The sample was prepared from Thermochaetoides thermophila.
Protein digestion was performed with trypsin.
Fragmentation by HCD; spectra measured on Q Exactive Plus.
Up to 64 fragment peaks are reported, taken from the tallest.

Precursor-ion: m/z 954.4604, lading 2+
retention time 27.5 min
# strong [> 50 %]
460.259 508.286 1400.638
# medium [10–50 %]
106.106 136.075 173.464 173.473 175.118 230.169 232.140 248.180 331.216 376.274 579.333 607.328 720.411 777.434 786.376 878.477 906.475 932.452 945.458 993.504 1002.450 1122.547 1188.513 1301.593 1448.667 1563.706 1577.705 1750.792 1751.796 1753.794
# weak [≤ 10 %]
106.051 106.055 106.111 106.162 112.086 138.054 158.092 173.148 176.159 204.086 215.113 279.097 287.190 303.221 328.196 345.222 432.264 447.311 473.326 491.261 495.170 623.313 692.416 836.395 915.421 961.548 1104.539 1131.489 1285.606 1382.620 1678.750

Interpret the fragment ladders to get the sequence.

From precursor m/z 954.4604 and charge 2+, the neutral mass comes to 1906.906 Da.

y ladder from the C-terminus, baseline water + proton = 19.018:
y1 175.118: +156.100 = R
y2 232.140: +57.022 = G
y3 345.222: +113.082 = L/I
y4 508.286: +163.064 = Y
y5 623.313: +115.027 = D
y6 786.376: +163.063 = Y
y7 915.421: +129.045 = E
y8 1002.450: +87.029 = S
y9 1131.489: +129.039 = E
y10 1188.513: +57.024 = G
y11 1301.593: +113.080 = L/I
y12 1448.667: +147.074 = F
y13 1577.705: +129.038 = E
Step from the last y ion to MH+: 330.21 = T with the terminal +229.16

b-ion series, N-terminus onward, starting at 1.007 (a proton):
b1 331.216: +330.209 = T with the terminal +229.16
b2 460.259: +129.043 = E
b3 607.328: +147.069 = F
b4 720.411: +113.083 = L/I
b5 777.434: +57.023 = G
b6 906.475: +129.041 = E
b7 993.504: +87.029 = S
b8 1122.547: +129.043 = E
b9 1285.606: +163.059 = Y
b10 1400.638: +115.032 = D
b11 1563.706: +163.068 = Y
What remains between the final b ion and the whole peptide (MH+, less water)? 326.20 = an open gap

The matched peptide reads [TMT6plex]-TEFLGESEYDYLGR and has a calculated mass of 1906.915 Da. Note that the steps do not separate L from I.

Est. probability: 99%
What each peak is: R-17 immonium = 112.086, Y immonium = 136.075, y(1)-17 = 158.092, y(1) = 175.118, y(2)-17 = 215.113, intact tag = 230.169, y(2) = 232.140, internal-YD = 279.097, a(1) = 303.221, y(3)-17 = 328.196, b(1) = 331.216, y(3) = 345.222, a(2) = 432.264, b(2) = 460.259, y(4)-17 = 491.261, internal-SEYD = 495.170, y(4) = 508.286, a(3) = 579.333, b(3) = 607.328, y(5) = 623.313, a(4) = 692.416, b(4) = 720.411, b(5) = 777.434, y(6) = 786.376, a(6) = 878.477, b(6) = 906.475, y(7) = 915.421, precursor-18^2 = 945.458, b(7) = 993.504, y(8) = 1002.450, b(8)-18 = 1104.539, b(8) = 1122.547, y(9) = 1131.489, y(10) = 1188.513, b(9) = 1285.606, y(11) = 1301.593, b(10)-18 = 1382.620, b(10) = 1400.638, y(12) = 1448.667, b(11) = 1563.706, y(13) = 1577.705